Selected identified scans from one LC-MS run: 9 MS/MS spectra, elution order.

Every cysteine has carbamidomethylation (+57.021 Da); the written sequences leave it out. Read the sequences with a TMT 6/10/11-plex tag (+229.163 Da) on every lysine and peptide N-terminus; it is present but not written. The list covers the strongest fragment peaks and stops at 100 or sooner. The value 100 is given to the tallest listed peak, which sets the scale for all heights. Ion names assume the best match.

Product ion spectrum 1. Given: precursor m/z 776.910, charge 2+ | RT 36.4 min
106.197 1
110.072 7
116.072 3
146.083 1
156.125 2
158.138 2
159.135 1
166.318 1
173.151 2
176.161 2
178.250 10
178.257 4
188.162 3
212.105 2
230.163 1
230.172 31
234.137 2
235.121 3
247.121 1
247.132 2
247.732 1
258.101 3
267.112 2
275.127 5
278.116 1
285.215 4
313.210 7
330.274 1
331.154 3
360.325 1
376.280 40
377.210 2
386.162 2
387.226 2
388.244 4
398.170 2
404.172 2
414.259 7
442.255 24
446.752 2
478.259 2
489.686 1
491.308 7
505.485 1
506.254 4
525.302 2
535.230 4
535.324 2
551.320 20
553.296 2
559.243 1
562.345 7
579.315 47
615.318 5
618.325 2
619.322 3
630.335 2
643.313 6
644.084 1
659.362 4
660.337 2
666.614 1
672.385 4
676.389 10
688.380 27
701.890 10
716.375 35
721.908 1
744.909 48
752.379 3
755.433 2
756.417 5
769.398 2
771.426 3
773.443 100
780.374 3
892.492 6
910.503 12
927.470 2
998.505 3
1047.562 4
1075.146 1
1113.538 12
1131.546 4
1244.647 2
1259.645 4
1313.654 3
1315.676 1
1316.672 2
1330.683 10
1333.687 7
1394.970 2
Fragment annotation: y(5) = 773.443, precursor-CH4SO++ = 744.909, b(3)-CH4SO = 579.315, y(1) = 376.280, b(4)-CH4SO = 716.375, intact tag = 230.172, b(2)-CH4SO = 442.255, y(6) = 910.503, b(8)-CH4SO = 1113.538, y(4) = 676.389, Imm-H = 110.072, y(2) = 491.308, y(3) = 562.345, b(3) = 643.313, y(6)-H2O = 892.492, a(3) = 615.318, y(5)-NH3 = 756.417, y(7) = 1047.562, b(2) = 506.254, y(4)-NH3 = 659.362, b(4) = 780.374, a(4) = 752.379, b(7)-CH4SO = 998.505, y(6)-H2O++ = 446.752, y(5)-H2O = 755.433, y(5)++ = 387.226, int(PNAD) = 398.170, a(2) = 478.259, int(EHH-H2O) = 386.162, b(1) = 377.210, int(EHH) = 404.172, b(6)-CH4SO = 927.470
Rank 1: M(+15.99)EHHPNADK, secure
Elemental formula: C60[13C]8H107N17[15N]2O20S
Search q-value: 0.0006
Protein: Phenylalanine--tRNA ligase beta subunit (pheT, B8G0L9)
Protein's organism: Desulfitobacterium hafniense
Order taken from the database: none

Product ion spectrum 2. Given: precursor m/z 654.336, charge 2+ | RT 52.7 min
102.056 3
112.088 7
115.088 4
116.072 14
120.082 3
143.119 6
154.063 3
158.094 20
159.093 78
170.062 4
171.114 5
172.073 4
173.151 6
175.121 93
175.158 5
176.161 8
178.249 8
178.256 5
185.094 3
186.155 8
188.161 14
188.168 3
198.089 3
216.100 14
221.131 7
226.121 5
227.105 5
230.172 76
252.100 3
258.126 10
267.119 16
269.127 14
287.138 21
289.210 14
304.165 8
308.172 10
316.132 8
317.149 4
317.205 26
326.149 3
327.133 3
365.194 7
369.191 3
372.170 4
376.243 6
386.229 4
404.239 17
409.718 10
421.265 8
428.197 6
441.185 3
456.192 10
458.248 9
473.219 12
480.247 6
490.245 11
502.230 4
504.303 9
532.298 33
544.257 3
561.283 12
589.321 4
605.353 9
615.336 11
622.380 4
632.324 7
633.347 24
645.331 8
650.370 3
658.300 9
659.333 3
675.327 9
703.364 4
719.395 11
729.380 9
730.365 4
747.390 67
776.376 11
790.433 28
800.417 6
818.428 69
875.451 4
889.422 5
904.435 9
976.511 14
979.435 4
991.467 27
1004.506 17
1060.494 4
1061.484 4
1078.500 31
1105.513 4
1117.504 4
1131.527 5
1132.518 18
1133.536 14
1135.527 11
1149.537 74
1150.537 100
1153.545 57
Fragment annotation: y(1) = 175.121, Imm-W = 159.093, intact tag = 230.172, b(6) = 818.428, b(5) = 747.390, b(3) = 532.298, a(6) = 790.433, y(8) = 991.467, b(1) = 317.205, b(4) = 633.347, y(2)-NH3 = 287.138, y(1)-NH3 = 158.094, b(7) = 1004.506, b(2) = 404.239, a(1) = 289.210, a(7) = 976.511, int(SQ) = 216.100, y(4) = 561.283, y(3)-NH3 = 473.219, b(4)-H2O = 615.336, y(6) = 776.376, y(3) = 490.245, a(5) = 719.395, int(AW) = 258.126, y(7) = 904.435, a(3) = 504.303, y(5) = 675.327, y(5)-NH3 = 658.300, b(5)-H2O = 729.380, a(4) = 605.353, y(2) = 304.165, precursor-H2O++ = 645.331, int(WE) = 316.132, Imm-R-NH3 = 112.088, a(2) = 376.243, b(6)-H2O = 800.417, b(2)-H2O = 386.229, int(NAW) = 372.170, b(5)-NH3 = 730.365, int(SQT) = 317.149, Imm-E = 102.056, int(SQ-H2O) = 198.089, y(4)-NH3 = 544.257
Rank 1: SSQTNAWER, secure
Elemental formula: C52[13C]4H87N16[15N]O19
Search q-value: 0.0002
Protein: Uncharacterized protein (Dhaf_2451, B8FU65)
Protein's organism: Desulfitobacterium hafniense
Order taken from the database: none

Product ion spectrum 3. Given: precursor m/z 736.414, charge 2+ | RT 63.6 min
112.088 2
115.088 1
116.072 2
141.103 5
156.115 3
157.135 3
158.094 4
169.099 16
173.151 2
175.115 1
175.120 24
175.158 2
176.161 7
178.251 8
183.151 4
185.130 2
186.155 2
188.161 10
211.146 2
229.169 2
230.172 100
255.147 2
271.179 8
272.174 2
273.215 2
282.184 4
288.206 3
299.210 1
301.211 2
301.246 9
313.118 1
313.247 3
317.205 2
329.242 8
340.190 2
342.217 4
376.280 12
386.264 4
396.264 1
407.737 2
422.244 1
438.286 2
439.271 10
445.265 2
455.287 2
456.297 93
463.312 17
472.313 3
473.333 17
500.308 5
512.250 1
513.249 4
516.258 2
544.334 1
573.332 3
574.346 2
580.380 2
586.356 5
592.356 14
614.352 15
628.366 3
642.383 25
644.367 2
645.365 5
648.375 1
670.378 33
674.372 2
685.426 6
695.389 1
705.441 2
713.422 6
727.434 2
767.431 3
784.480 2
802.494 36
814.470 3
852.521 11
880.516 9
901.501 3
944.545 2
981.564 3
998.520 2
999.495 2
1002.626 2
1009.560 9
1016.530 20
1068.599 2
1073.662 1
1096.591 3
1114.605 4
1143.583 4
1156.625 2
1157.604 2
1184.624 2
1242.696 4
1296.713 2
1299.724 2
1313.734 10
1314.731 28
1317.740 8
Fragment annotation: intact tag = 230.172, y(4) = 456.297, y(1) = 175.120, b(8) = 1016.530, b(4) = 614.352, y(4)-NH3 = 439.271, a(1) = 301.246, b(1) = 329.242, y(2)-NH3 = 271.179, b(5) = 713.422, a(5) = 685.426, b(3) = 500.308, a(4) = 586.356, b(2) = 386.264, y(3)-NH3 = 342.217, y(1)-NH3 = 158.094, y(11) = 1143.583, int(PAI) = 282.184, b(6) = 814.470, a(3) = 472.313, b(7) = 901.501, y(2) = 288.206, y(4)-H2O = 438.286, b(10) = 1184.624, b(8)-H2O = 998.520, Imm-R-NH3 = 112.088, b(8)-NH3 = 999.495, a(10) = 1156.625
Rank 1: VGNNVTSDPAIR, secure
Elemental formula: C59[13C]4H107N18[15N]O21
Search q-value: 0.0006
Protein: Extracellular solute-binding protein family 5 (Dhaf_2550, B8FV68)
Protein's organism: Desulfitobacterium hafniense
Order taken from the database: P9-A10

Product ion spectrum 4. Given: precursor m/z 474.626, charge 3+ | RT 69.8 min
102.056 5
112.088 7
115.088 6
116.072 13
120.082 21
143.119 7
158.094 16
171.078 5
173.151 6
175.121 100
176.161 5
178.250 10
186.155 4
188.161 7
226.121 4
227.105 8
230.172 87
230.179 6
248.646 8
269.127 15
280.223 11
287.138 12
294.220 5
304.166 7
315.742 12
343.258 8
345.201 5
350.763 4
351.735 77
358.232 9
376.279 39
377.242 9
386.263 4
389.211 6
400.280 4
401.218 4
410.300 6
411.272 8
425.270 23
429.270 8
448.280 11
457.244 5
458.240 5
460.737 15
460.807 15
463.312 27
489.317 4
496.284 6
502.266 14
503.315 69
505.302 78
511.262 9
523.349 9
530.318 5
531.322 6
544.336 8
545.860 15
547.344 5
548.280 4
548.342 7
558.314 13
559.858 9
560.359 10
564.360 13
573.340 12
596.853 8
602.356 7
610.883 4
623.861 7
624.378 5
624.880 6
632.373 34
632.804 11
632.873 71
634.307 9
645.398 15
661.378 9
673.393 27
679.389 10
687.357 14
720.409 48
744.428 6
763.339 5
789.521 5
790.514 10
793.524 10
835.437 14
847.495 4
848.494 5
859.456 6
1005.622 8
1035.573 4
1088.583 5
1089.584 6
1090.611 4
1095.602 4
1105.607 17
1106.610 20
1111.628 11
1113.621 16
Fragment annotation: y(1) = 175.121, intact tag = 230.172, b(2)++ = 351.735, b(5)++ = 503.315, y(6) = 720.409, b(3)++ = 425.270, Imm-F = 120.082, y(1)-NH3 = 158.094, y(7) = 835.437, y(2)-NH3 = 287.138, y(5) = 573.340, b(6)++ isotope = 560.359, b(6)++ = 559.858, b(5) = 1005.622, Imm-R-NH3 = 112.088, y(2) = 304.166, b(7)++ isotope = 624.880, b(1)++ = 294.220, b(7)++ = 624.378, Imm-E = 102.056, y(4)-NH3 = 457.244
Rank 1: KDFVGIER, secure
Elemental formula: C59[13C]8H110N14[15N]2O17
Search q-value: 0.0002
Protein: ATP phosphoribosyltransferase regulatory subunit (hisZ, B8FP16)
Protein's organism: Desulfitobacterium hafniense
Order taken from the database: V4-G5

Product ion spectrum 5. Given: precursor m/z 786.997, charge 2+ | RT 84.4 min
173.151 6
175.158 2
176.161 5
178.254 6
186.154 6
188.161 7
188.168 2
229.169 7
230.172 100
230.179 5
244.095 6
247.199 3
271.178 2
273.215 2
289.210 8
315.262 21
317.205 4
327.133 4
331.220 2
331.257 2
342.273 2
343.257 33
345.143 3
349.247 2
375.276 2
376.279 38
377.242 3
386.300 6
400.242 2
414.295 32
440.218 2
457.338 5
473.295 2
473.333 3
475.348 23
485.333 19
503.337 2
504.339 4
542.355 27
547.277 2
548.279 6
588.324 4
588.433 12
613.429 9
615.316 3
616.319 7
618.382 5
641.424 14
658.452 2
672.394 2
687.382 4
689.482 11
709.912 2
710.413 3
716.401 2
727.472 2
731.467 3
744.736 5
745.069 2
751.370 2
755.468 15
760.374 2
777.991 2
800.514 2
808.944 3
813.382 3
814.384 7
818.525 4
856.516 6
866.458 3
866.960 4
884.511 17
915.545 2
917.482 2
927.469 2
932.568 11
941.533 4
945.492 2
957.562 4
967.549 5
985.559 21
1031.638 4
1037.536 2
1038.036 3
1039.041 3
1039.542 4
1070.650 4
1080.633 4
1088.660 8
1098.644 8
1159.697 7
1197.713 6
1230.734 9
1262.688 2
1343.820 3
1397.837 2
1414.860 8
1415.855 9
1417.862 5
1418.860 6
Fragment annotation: intact tag = 230.172, y(1) = 376.279, b(1) = 343.257, b(2) = 414.295, b(4) = 542.355, y(2) = 475.348, a(1) = 315.262, b(8) = 985.559, b(3) = 485.333, b(7) = 884.511, b(6) = 755.468, b(5) = 641.424, y(3) = 588.433, y(6) = 932.568, y(4) = 689.482, a(5) = 613.429, y(10) = 1230.734, y(8) = 1088.660, b(9) = 1098.644, y(9) = 1159.697, b(10) = 1197.713, a(2) = 386.300, int(NE) = 244.095, a(7) = 856.516, b(8)-H2O = 967.549, a(3) = 457.338, a(8) = 957.562, int(NET-H2O) = 327.133, b(9)-H2O = 1080.633, y(5) = 818.525, y(8)-H2O = 1070.650, y(7) = 1031.638, int(NET) = 345.143, y(5)-H2O = 800.514, a(6) = 727.472, y(6)-NH3 = 915.545, precursor-H2O++ = 777.991
Rank 1: LAAGVNETIVK, secure
Elemental formula: C65[13C]8H127N15[15N]2O20
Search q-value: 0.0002
Protein: CoA-substrate-specific enzyme activase (Dhaf_4398, B8FVK1)
Protein's organism: Desulfitobacterium hafniense
Order taken from the database: none

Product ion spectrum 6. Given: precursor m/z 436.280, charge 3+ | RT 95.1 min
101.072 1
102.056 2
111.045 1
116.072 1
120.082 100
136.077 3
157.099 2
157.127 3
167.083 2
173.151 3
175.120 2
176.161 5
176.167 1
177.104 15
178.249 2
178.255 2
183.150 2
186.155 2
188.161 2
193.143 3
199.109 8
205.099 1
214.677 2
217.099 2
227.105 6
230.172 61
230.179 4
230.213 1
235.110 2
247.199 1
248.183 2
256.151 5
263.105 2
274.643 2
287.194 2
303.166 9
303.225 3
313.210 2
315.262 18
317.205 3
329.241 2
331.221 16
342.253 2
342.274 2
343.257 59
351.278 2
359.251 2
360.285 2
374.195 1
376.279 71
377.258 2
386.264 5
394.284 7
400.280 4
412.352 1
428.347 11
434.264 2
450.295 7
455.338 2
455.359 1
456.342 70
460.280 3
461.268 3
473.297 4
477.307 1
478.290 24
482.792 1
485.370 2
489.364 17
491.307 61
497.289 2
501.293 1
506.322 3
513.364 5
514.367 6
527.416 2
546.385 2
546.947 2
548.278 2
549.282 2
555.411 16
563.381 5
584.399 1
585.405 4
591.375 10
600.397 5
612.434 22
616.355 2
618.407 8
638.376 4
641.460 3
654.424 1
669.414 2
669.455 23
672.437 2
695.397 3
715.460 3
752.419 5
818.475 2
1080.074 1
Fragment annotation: Imm-F = 120.082, y(1) = 376.279, b(2) = 456.342, y(2) = 491.307, intact tag = 230.172, b(1) = 343.257, b(5) = 669.455, b(4) = 612.434, a(1) = 315.262, b(3) = 555.411, int(GF-CO) = 177.104, a(2) = 428.347, y(5) = 752.419, y(2)-H2O = 473.297, y(3) = 638.376, y(4) = 695.397, a(5) = 641.460, int(FD-CO) = 235.110, int(FD) = 263.105, a(3) = 527.416, int(VG) = 157.099, y(1)-NH3 = 359.251, y(7)++ = 482.792, int(GF) = 205.099
Rank 1: LIVGGFDK, secure
Elemental formula: C56[13C]8H105N11[15N]2O15
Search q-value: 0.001
Protein: Lysine--tRNA ligase (lysS, B8FZE8)
Protein's organism: Desulfitobacterium hafniense
Order taken from the database: none

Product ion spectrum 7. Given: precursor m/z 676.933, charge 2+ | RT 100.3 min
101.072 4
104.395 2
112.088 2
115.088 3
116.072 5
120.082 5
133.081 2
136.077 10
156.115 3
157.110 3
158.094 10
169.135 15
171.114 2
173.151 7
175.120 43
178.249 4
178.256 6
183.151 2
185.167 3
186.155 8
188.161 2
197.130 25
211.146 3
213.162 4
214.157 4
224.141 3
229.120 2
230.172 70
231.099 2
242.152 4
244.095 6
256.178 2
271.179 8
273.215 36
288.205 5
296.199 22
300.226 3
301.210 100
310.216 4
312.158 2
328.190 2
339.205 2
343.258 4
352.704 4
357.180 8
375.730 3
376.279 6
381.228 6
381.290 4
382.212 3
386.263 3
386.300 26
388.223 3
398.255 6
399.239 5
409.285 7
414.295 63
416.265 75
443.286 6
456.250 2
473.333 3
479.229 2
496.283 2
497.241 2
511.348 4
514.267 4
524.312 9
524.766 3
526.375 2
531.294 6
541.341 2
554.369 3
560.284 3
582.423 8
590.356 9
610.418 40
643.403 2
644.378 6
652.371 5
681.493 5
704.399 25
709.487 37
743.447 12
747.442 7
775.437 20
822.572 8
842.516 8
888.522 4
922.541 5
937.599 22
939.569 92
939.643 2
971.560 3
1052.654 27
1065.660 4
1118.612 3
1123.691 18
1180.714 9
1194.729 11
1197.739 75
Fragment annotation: b(1) = 301.210, y(8) = 939.569, y(3) = 416.265, intact tag = 230.172, b(2) = 414.295, y(1) = 175.120, b(4) = 610.418, b(5) = 709.487, a(1) = 273.215, y(9) = 1052.654, a(2) = 386.300, int(PV) = 197.130, int(PVV) = 296.199, b(7) = 937.599, int(PV-CO) = 169.135, y(6) = 743.447, y(1)-NH3 = 158.094, int(PVVID) = 524.312, b(6) = 822.572, y(7) = 842.516, a(4) = 582.423, int(IDQ) = 357.180, y(2)-NH3 = 271.179, int(LPVV) = 409.285, y(5) = 644.378, y(3)-H2O = 398.255, y(4) = 531.294, int(DQ) = 244.095, y(3)-NH3 = 399.239, y(2) = 288.205, y(8)-NH3 = 922.541, int(PVVIDQ) = 652.371, a(5) = 681.493, int(QL-CO) = 214.157, int(LPV) = 310.216, y(4)-NH3 = 514.267, Imm-Q = 101.072, int(QL) = 242.152, b(3) = 511.348, b(8) = 1065.660, int(VI) = 213.162, int(VI-CO) = 185.167, int(LP) = 211.146, y(1)-H2O = 157.110, int(VIDQ) = 456.250, int(ID) = 229.120, int(VID) = 328.190, Imm-R-NH3 = 112.088, int(LP-CO) = 183.151
Rank 1: ALPVVIDQLR, secure
Elemental formula: C59[13C]4H110N15[15N]O16
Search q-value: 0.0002
Protein: Polysaccharide deacetylase (Dhaf_3012, B8FYW2)
Protein's organism: Desulfitobacterium hafniense
Order taken from the database: none

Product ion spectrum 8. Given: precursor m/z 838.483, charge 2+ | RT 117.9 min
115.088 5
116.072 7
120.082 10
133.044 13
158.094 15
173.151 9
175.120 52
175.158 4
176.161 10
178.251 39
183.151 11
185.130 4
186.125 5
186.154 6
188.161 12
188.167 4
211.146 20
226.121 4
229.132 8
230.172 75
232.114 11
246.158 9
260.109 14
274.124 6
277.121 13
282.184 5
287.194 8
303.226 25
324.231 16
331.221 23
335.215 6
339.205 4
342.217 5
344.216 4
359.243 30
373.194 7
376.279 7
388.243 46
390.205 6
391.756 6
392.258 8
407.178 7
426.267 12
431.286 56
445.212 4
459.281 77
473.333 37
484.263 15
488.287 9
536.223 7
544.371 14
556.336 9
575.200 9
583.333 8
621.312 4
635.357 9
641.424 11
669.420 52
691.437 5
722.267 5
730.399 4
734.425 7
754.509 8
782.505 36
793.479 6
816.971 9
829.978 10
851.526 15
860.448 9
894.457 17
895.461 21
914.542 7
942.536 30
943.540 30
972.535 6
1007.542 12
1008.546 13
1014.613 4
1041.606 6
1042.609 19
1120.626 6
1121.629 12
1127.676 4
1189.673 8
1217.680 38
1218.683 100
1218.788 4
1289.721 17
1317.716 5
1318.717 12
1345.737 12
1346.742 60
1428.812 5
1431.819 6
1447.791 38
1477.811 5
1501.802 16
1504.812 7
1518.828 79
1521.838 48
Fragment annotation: b(3) = 459.281, intact tag = 230.172, a(3) = 431.286, b(5) = 669.420, y(1) = 175.120, b(2) = 388.243, y(10) = 1217.680, b(6) = 782.505, y(3) = 359.243, b(7) isotope = 943.540, b(7) = 942.536, a(1) = 303.226, b(1) = 331.221, y(7) = 894.457, a(10) = 1289.721, int(PLI) = 324.231, y(1)-NH3 = 158.094, int(PLIC) = 484.263, Imm-C(cam) = 133.044, y(8) isotope = 1008.546, y(8) = 1007.542, y(12) = 1345.737, a(5) = 641.424, Imm-F = 120.082, b(4) = 556.336, y(4) = 488.287, y(2) = 246.158, y(5) = 635.357, y(2)-NH3 = 229.132, a(6) = 754.509, int(PLICV) = 583.333, int(CVFE) = 536.223, int(ICV) = 373.194, int(CVF) = 407.178, a(7) = 914.542, y(6) = 734.425, int(FEL) = 390.205, b(8) = 1041.606, y(9) = 1120.626, int(APL) = 282.184, b(10) = 1317.716, y(3)-NH3 = 342.217, int(GAPL) = 339.205, int(PLICVF) = 730.399, int(GAP) = 226.121
Rank 1: TGAPLICVFELAR, secure
Elemental formula: C73[13C]4H127N18[15N]O20S
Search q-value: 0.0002
Protein: UPF0173 metal-dependent hydrolase DSY1309 (DSY1309, Q24XZ4)
Protein's organism: Desulfitobacterium hafniense
Order taken from the database: none

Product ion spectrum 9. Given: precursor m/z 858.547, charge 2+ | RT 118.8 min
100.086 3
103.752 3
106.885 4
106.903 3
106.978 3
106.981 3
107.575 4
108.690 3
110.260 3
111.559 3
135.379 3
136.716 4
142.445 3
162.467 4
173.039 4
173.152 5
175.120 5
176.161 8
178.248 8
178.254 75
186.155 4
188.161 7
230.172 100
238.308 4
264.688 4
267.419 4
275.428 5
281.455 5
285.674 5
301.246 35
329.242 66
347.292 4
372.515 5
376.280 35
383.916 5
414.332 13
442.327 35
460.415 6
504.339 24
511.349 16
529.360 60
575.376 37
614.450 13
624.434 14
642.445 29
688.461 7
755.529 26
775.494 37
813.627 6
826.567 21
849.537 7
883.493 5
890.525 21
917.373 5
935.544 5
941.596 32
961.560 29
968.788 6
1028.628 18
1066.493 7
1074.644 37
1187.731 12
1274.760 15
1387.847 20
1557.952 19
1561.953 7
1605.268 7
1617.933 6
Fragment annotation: intact tag = 230.172, b(1) = 329.242, b(3) = 529.360, y(5) = 775.494, y(8) = 1074.644, y(3) = 575.376, y(1) = 376.280, a(1) = 301.246, b(2) = 442.327, b(7) = 941.596, b(4) = 642.445, y(7) = 961.560, b(5) = 755.529, y(2) = 504.339, y(6) = 890.525, b(6) = 826.567, y(11) = 1387.847, b(8) = 1028.628, b(3)-H2O = 511.349, y(10) = 1274.760, b(4)-H2O = 624.434, a(4) = 614.450, a(2) = 414.332, y(9) = 1187.731, precursor-H2O++ = 849.537, y(4) = 688.461
Rank 1: VISILADSLAQK, secure
Elemental formula: C72[13C]8H140N16[15N]2O22
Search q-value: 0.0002
Protein: Smf/DprA SLOG domain-containing protein (Dhaf_0674, B8FVV3)
Protein's organism: Desulfitobacterium hafniense
Order taken from the database: none

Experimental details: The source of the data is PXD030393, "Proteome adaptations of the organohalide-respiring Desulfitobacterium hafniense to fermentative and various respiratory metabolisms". The sample originates from Desulfitobacterium hafniense DCB-2. Conditions of this sample: strain: DCB-2; material: cells; extract: OFF-Gel peptide fraction; fraction: 07. Proteins were cut into peptides with trypsin. Precursors were fragmented using HCD; instrument: Orbitrap Fusion Lumos.